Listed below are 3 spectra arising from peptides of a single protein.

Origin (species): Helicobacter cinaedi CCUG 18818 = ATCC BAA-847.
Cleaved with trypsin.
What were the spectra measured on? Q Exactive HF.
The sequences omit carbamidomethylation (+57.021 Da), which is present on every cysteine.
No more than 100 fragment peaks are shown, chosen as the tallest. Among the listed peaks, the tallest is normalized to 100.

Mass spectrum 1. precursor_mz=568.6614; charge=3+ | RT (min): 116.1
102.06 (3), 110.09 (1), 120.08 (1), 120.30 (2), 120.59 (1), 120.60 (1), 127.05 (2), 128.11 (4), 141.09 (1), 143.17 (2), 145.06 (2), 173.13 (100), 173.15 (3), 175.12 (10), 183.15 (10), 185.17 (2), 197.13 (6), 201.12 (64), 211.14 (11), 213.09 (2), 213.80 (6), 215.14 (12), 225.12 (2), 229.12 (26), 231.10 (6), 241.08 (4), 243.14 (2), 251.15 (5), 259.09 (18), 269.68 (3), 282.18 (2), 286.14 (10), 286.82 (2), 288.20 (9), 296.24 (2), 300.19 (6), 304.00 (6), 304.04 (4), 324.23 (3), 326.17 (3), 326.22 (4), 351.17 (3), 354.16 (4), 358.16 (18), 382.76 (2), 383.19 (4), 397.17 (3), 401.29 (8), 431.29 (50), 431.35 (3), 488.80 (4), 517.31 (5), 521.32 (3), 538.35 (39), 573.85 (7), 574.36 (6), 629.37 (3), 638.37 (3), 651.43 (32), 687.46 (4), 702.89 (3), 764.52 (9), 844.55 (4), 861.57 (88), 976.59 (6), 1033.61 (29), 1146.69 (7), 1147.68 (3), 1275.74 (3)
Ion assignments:
* 175.12 = y1 +R
* 288.20 = y2 +I
* 401.29 = y3 +I
* 538.35 = y4 +H
* 269.68 = y4²⁺
* 651.43 = y5 +I
* 326.22 = y5²⁺
* 764.52 = y6 +L
* 382.76 = y6²⁺
* 861.57 = y7 +P
* 431.29 = y7²⁺
* 976.59 = y8 +D
* 488.80 = y8²⁺
* 1033.61 = y9 +G
* 517.31 = y9²⁺
* 1146.69 = y10 +I
* 573.85 = y10²⁺
* 1275.74 = y11 +E
* 638.37 = y11²⁺
* 702.89 = y12²⁺ +E
* 201.12 = b2 +SI
* 300.19 = b3 +V
* 521.32 = y4-NH3
* 629.37 = y11-H2O²⁺
* 282.18 = b3-H2O
* 173.13 = a2
* 183.15 = internal PL-CO
* 211.14 = internal PL
* 213.09 = internal DP
* 215.14 = internal EI-CO
* 225.12 = internal EI-H2O
* 229.12 = internal VE
* 231.10 = internal EE-CO
* 241.08 = internal EE-H2O
* 243.14 = internal EI
* 251.15 = internal IH
* 259.09 = internal EE
* 286.14 = internal IGD
* 324.23 = internal PLI
* 326.17 = internal DPL
* 358.16 = internal VEE
* 383.19 = internal IGDP
* 687.46 = internal PLIHII
* 102.06 = immonium E
Sequences that fit:
1. SIVEEIGDPLIHIIR | 99%

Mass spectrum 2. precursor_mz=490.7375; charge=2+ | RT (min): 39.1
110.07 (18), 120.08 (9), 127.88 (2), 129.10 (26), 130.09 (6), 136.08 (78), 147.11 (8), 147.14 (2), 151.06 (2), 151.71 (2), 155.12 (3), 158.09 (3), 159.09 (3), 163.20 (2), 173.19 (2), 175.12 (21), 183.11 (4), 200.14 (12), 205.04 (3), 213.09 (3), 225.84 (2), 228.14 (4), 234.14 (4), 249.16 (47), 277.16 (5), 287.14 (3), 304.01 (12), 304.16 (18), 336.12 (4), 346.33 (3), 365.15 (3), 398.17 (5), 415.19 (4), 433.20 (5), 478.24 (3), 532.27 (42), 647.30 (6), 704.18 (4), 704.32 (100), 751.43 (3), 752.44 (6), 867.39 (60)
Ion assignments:
* 175.12 = y1 +R
* 304.16 = y2 +E
* 433.20 = y3 +E
* 532.27 = y4 +V
* 647.30 = y5 +D
* 704.32 = y6 +G
* 867.39 = y7 +Y
* 277.16 = b2 +IY
* 158.09 = y1-NH3
* 287.14 = y2-NH3
* 415.19 = y3-H2O
* 249.16 = a2
* 336.12 = internal YGD
* 136.08 = immonium Y
Sequences that fit:
1. IYGDVEER | 99%

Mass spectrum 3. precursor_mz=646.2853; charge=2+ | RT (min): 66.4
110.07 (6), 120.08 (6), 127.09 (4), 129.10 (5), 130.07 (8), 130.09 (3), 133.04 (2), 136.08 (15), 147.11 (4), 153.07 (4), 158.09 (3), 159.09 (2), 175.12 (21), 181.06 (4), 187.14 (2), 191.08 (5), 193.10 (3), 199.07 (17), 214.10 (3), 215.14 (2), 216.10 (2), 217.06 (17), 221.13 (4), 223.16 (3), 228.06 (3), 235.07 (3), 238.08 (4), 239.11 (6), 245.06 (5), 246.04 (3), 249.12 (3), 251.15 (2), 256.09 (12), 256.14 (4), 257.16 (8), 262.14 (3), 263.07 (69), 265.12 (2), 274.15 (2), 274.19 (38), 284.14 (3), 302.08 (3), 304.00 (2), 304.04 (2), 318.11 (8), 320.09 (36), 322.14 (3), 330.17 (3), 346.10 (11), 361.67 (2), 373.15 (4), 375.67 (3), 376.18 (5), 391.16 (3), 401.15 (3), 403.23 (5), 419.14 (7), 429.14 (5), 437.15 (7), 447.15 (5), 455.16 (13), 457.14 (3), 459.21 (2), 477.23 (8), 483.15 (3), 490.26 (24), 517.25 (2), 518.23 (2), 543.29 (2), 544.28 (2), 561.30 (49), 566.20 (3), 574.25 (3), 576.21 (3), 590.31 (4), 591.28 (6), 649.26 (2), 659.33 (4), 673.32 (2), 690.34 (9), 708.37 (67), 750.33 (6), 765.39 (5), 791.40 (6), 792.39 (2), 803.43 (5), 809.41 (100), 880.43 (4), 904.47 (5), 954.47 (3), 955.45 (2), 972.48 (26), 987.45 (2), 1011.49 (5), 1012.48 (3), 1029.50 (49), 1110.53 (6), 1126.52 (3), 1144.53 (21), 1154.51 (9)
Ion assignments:
* 175.12 = y1 +R
* 274.19 = y2 +V
* 403.23 = y3 +E
* 490.26 = y4 +S
* 561.30 = y5 +A
* 708.37 = y6 +F
* 809.41 = y7 +T
* 972.48 = y8 +Y
* 1029.50 = y9 +G
* 1144.53 = y10 +D
* 263.07 = b2 +M[Oxidation]D
* 320.09 = b3 +G
* 483.15 = b4 +Y
* 158.09 = y1-NH3
* 257.16 = y2-NH3
* 543.29 = y5-H2O
* 791.40 = y7-H2O
* 792.39 = y7-NH3
* 954.47 = y8-H2O
* 955.45 = y8-NH3
* 1011.49 = y9-H2O
* 1012.48 = y9-NH3
* 1126.52 = y10-H2O
* 199.07 = b2-CH4SO
* 245.06 = b2-H2O
* 256.09 = b3-CH4SO
* 302.08 = b3-H2O
* 566.20 = b5-H2O
* 235.07 = a2
* 455.16 = a4
* 221.13 = internal TF-CO
* 249.12 = internal TF
* 265.12 = internal YT
* 120.08 = immonium F
* 136.08 = immonium Y
Sequences that fit:
1. M[Oxidation]DGYTFASEVR | 99%

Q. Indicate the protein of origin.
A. histidine kinase (cheA, A0AAI8QHY6).

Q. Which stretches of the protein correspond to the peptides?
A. IYGDVEER (278-285), SIVEEIGDPLIHIIR (357-371), MDGYTFASEVR (722-732).

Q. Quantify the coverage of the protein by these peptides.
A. The peptides cover 34 of the 790 residues, i.e. 4%.